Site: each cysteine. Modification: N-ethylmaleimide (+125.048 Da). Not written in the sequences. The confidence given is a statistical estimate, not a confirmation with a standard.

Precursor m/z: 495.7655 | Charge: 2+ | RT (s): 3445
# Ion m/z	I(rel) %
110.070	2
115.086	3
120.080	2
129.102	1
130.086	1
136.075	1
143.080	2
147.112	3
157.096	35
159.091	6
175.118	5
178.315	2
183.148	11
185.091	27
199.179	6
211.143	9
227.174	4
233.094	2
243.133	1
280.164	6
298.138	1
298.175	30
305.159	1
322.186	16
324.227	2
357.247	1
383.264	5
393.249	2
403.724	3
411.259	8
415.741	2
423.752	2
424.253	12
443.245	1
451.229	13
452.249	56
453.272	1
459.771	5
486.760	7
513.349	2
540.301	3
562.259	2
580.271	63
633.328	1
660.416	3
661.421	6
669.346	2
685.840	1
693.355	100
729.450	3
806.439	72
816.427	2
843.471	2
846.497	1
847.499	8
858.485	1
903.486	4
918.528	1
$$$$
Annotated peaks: {"175.118": "y1 +R", "322.186": "y2 +F", "451.229": "y3 +E", "580.271": "y4 +E", "693.355": "y5 +L", "806.439": "y6 +L", "403.724": "y6++", "903.486": "y7 +P", "452.249": "y7++", "185.091": "b2 +SP", "298.175": "b3 +L", "411.259": "b4 +L", "540.301": "b5 +E", "669.346": "b6 +E", "305.159": "y2-NH3", "562.259": "y4-H2O", "443.245": "y7-H2O++", "280.164": "b3-H2O", "393.249": "b4-H2O", "157.096": "a2", "383.264": "a4", "486.760": "parent-H2O++", "183.148": "internal PL-CO", "199.179": "internal LL-CO", "211.143": "internal PL", "227.174": "internal LL", "243.133": "internal LE", "324.227": "internal PLL", "453.272": "internal PLLE", "120.080": "Imm-F"}
Putative IDs: {"SPLLEEFR": "99%"}
Modified residues: none; Elemental formula: C45H71N11O14; Calculated monoisotopic mass: 989.5182 Da; Error: -1.8 ppm; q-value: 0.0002; Measured neutral mass: 989.516 Da; Stretches of unproven order: none

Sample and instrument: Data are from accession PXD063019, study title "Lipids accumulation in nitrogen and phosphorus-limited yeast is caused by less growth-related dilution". The study's record names Yarrowia lipolytica and Rhodotorula toruloides. Experimental condition: strain: IFO0880; material: cells; method: label-free data-dependent acquisition, Orbitrap Fusion Lumos. The peptides result from digestion with trypsin. Fragmentation was done with HCD.